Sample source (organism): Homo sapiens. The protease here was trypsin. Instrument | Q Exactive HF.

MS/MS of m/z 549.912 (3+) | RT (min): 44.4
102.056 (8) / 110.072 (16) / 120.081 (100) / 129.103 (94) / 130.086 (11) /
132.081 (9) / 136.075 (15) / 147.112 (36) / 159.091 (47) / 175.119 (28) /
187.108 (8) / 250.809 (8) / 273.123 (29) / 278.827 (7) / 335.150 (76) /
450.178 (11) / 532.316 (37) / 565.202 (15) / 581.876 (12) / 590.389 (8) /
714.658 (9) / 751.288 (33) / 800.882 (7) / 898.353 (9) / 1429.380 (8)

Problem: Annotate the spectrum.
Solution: {"y1": 175.12, "y2": 335.15, "y3": 450.18, "y4": 565.20, "y5": 751.29, "y6": 898.35, "immonium F": 120.08, "immonium W": 159.09}

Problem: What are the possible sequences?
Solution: TKFSASQFWDDC(+57.02)R - very strong, 99%

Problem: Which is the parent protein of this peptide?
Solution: Long-chain fatty acid transport protein 2 (SLC27A2, O14975), residues 290 to 302.

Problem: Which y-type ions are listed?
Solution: y1, y2, y3, y4, y5 and y6.